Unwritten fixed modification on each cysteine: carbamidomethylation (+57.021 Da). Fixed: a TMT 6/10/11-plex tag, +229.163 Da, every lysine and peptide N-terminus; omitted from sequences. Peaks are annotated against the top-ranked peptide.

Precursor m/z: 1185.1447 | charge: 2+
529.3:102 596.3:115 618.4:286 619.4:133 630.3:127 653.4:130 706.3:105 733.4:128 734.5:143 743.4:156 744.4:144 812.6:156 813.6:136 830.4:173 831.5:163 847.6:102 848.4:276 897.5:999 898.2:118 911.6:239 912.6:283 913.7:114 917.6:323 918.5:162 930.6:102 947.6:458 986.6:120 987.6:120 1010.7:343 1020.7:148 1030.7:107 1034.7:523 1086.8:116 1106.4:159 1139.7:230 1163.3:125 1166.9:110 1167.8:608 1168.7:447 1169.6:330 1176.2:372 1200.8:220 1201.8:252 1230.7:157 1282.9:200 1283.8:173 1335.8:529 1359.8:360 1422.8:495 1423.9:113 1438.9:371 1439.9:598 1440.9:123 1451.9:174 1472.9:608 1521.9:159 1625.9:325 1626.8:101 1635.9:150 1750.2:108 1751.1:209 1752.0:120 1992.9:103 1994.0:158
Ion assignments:
596.3 → y3
653.4 → y4
734.5 → b4
830.4 → b5-H2O
848.4 → b5
897.5 → y6
930.6 → b6-NH3
947.6 → b6
1010.7 → y7
1034.7 → b7
1139.7 → y8
1176.2 → prec-H2O++
1230.7 → b9
1335.8 → y10
1359.8 → b10
1422.8 → y11
1423.9 → y11 isotope
1472.9 → b11
1521.9 → y12
1635.9 → y13
1994.0 → b16
Sequences that fit:
  INNYNVSPVELPFGGYK, 99%
Formula: C105[13C]8H171N23[15N]2O30 | Calculated monoisotopic mass: 2368.2833 Da | Mass error: -3.6 ppm | Share of listed intensity explained: 44% | Bond coverage: 10 of 16 | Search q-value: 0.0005 | Protein: 4-trimethylaminobutyraldehyde dehydrogenase (Aldh9a1, Q9JLJ3) | Observed mass: 2368.275 Da | Order taken from the database: I1-Y4, P8-V9, P12-F13, G15-Y16

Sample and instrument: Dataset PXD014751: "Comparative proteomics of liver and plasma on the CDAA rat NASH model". Taxon: Rattus norvegicus. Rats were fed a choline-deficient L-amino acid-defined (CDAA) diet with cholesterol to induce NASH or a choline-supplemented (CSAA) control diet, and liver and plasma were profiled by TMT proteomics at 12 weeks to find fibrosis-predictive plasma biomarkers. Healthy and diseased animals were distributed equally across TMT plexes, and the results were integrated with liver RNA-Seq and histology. Experimental condition: strain: Han Wistar (RjHan:WI); time: 12 weeks on diet; diet: CDAA and CSAA animals mixed in one TMT plex. The proteins had been digested by trypsin. Instrument = Orbitrap Fusion Lumos; fragmentation = CID. The fragment scans are low resolution (about ±0.5 m/z).